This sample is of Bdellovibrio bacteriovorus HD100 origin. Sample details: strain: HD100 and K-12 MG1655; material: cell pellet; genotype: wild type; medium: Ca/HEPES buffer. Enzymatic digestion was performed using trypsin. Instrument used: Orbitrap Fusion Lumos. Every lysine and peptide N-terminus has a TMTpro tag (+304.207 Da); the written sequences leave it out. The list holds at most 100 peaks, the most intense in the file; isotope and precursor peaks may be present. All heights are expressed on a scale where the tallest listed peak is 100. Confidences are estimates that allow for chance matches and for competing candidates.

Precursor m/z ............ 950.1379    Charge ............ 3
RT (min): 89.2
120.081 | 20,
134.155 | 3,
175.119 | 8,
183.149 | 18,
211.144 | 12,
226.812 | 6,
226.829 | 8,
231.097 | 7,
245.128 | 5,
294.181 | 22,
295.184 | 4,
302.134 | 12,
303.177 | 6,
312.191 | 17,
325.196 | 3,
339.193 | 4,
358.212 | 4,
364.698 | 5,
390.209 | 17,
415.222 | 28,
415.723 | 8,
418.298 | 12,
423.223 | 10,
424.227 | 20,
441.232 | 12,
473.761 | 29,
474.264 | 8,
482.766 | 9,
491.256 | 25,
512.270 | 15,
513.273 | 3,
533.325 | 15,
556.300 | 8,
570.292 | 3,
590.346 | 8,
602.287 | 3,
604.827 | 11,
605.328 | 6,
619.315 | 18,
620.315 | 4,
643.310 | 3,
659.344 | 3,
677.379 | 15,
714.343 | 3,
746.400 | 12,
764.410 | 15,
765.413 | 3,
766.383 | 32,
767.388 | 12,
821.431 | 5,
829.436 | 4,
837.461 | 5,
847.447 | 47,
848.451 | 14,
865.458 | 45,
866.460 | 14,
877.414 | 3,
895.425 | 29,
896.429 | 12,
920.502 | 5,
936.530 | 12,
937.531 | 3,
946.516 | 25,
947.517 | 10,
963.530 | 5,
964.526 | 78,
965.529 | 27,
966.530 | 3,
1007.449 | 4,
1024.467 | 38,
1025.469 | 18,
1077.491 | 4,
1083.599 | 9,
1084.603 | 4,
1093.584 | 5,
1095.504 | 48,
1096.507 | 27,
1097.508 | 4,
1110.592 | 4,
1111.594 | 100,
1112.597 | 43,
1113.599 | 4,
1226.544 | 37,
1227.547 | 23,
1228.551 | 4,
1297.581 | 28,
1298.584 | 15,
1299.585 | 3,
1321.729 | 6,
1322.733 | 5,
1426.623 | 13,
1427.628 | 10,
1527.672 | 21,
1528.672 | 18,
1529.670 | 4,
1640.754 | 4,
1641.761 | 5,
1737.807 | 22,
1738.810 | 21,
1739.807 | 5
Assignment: IDGSSTVFPITEAMAEEFQTSQR (confidence 99%)
Chemical formula: C117[13C]7H195N29[15N]2O43S
Calculated mass: 2847.3921 Da
Precursor mass error: -0.1 ppm
Share of listed intensity explained: 86%
Bonds covered: 22 of 22
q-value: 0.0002
Organism: Bdellovibrio bacteriovorus
Peak labels: 175.119 = y(1)+ +R; 303.177 = y(2)+ +Q; 390.209 = y(3)+ +S; 491.256 = y(4)+ +T; 619.315 = y(5)+ +Q; 766.383 = y(6)+ +F; 895.425 = y(7)+ +E; 1024.467 = y(8)+ +E; 1095.504 = y(9)+ +A; 1226.544 = y(10)+ +M; 1297.581 = y(11)+ +A; 1426.623 = y(12)+ +E; 1527.672 = y(13)+ +T; 1640.754 = y(14)+ +I; 1737.807 = y(15)+ +P; 418.298 = b(1)+ +I; 533.325 = b(2)+ +D; 590.346 = b(3)+ +G; 677.379 = b(4)+ +S; 764.410 = b(5)+ +S; 865.458 = b(6)+ +T; 964.526 = b(7)+ +V; 1111.594 = b(8)+ +F; 1321.729 = b(10)+ +PI; 602.287 = y(5)-NH3+; 877.414 = y(7)-H2O+; 1007.449 = y(8)-NH3+; 1077.491 = y(9)-H2O+; 746.400 = b(5)-H2O+; 847.447 = b(6)-H2O+; 946.516 = b(7)-H2O+; 1093.584 = b(8)-H2O+; 837.461 = a(6)+; 936.530 = a(7)+; 1083.599 = a(8)+; 183.149 = int. PI-CO; 211.144 = int. PI; 231.097 = int. TE; 245.128 = int. FP; 294.181 = int. PIT-H2O; 302.134 = int. TEA; 312.191 = int. PIT; 358.212 = int. FPI; 441.232 = int. PITE; 512.270 = int. PITEA; 643.310 = int. PITEAM; 120.081 = imm(F); 134.155 = reporter; 295.184 = int. PIT-H2O M+1; 513.273 = int. PITEA M+1; 620.315 = y(5)+ M+1; 765.413 = b(5)+ M+1; 767.388 = y(6)+ M+1; 848.451 = b(6)-H2O+ M+1; 866.460 = b(6)+ M+1; 896.429 = y(7)+ M+1; 937.531 = a(7)+ M+1; 947.517 = b(7)-H2O+ M+1; 965.529 = b(7)+ M+1; 966.530 = b(7)+ M+2; 1025.469 = y(8)+ M+1; 1084.603 = a(8)+ M+1; 1096.507 = y(9)+ M+1; 1097.508 = y(9)+ M+2; 1112.597 = b(8)+ M+1; 1113.599 = b(8)+ M+2; 1227.547 = y(10)+ M+1; 1228.551 = y(10)+ M+2; 1298.584 = y(11)+ M+1; 1299.585 = y(11)+ M+2; 1322.733 = b(10)+ M+1; 1427.628 = y(12)+ M+1; 1528.672 = y(13)+ M+1; 1529.670 = y(13)+ M+2; 1641.761 = y(14)+ M+1; 1738.810 = y(15)+ M+1; 1739.807 = y(15)+ M+2